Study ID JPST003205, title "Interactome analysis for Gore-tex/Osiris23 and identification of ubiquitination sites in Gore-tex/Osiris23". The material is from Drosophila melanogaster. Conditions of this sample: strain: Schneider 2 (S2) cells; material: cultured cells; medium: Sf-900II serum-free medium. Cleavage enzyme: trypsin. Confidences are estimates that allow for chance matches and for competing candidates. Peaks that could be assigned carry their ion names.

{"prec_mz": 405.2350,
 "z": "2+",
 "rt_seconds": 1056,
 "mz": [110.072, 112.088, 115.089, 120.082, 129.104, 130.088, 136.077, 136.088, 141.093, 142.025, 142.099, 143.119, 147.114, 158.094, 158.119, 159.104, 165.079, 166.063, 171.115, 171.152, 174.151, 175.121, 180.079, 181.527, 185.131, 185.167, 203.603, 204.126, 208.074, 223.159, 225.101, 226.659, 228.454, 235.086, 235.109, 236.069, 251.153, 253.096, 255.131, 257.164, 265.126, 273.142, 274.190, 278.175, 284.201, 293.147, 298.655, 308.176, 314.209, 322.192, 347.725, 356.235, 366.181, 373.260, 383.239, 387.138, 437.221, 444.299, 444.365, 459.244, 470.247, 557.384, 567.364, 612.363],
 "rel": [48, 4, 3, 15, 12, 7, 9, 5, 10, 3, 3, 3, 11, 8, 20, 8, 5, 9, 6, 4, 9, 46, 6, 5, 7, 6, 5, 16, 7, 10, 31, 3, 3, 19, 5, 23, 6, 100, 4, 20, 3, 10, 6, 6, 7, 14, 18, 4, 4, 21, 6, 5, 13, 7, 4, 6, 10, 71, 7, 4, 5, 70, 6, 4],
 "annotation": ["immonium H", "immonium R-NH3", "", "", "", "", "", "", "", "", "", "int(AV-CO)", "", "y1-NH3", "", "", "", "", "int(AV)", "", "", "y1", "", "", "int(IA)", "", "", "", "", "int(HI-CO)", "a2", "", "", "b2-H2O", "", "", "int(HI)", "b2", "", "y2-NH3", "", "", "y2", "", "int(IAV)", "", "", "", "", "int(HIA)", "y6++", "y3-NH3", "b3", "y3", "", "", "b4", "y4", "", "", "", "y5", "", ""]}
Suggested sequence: DHIAVVR, confident
Bonds covered: 6 of 6
Source protein: Proteasome assembly chaperone 1 (PSMG1, Q9VNI4)
Position in protein: 146-152
Neutral mass: 808.455 Da
Order not shown by the fragments: none